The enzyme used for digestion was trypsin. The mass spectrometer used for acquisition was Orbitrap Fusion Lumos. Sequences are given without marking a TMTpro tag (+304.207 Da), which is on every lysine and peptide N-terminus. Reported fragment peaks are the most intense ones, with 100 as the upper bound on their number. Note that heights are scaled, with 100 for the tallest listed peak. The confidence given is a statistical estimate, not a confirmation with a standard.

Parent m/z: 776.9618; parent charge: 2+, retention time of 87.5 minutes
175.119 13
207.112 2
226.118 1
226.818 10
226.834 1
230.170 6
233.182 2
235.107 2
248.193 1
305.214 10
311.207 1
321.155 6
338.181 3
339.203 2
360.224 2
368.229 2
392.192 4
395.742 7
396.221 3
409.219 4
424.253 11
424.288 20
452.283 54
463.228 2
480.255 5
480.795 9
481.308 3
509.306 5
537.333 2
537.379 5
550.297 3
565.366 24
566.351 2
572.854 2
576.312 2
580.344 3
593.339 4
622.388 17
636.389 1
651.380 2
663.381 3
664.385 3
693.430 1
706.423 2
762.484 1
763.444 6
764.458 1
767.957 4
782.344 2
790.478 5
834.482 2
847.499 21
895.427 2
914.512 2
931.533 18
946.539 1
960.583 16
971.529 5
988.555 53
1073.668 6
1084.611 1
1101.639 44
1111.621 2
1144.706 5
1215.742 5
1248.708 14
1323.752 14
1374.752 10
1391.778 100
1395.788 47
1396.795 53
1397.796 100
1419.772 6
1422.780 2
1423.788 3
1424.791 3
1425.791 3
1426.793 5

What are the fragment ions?
y1 (175.119), internal AY-CO (207.112), internal GPA (226.118), internal AY (235.107), tag ion (305.214), y2-NH3 (321.155), y2 (338.181), internal IGPA (339.203), y3-NH3 (392.192), y3 (409.219), a1 (424.288), b1 (452.283), y4-NH3 (463.228), y4 (480.255), b2 (565.366), y5-NH3 (576.312), y5 (593.339), b3 (622.388), y6 (706.423), a5 (762.484), y7 (763.444), parent-H2O^2 (767.957), b5 (790.478), y8 (834.482), b6 (847.499), y9-NH3 (914.512), y9 (931.533), b7 (960.583), y10-NH3 (971.529), y10 (988.555), b8 (1073.668), y11-NH3 (1084.611), y11 (1101.639), b9 (1144.706), b10 (1215.742)

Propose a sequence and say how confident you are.
1) FIGPAGLLAAYR	near certain, 99%